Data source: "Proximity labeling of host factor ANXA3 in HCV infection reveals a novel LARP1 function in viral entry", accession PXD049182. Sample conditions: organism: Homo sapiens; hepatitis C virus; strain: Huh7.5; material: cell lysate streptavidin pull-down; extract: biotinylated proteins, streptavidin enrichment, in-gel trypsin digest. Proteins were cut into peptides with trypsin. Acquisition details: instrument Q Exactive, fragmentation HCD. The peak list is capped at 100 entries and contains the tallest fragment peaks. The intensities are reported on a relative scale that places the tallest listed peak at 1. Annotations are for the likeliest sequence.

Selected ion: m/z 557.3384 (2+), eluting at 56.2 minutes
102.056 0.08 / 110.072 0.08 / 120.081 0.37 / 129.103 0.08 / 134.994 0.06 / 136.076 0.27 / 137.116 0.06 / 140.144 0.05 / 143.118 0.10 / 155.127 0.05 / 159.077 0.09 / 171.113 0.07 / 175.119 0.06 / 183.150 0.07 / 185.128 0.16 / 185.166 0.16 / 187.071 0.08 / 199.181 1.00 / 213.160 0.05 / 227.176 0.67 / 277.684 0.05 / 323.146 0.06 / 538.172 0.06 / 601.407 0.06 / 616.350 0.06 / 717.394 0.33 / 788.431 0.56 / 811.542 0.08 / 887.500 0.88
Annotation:
* 185.128 = y1 +R(+10.01)
* 616.350 = y5
* 717.394 = y6 +T
* 788.431 = y7 +A
* 887.500 = y8 +V
* 227.176 = b2 +IL
* 199.181 = a2
* 143.118 = internal-VA-CO
* 171.113 = internal-VA
* 185.166 = internal-LV-CO
* 213.160 = internal-LV
* 120.081 = imm F
Best match: ILVATNLFGR(+10.01) (99%)
PTMs: a heavy SILAC label on R10
Intensity explained: 77%
Bonds covered: 5 of 9
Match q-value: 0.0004
Order taken from the database: N6-G9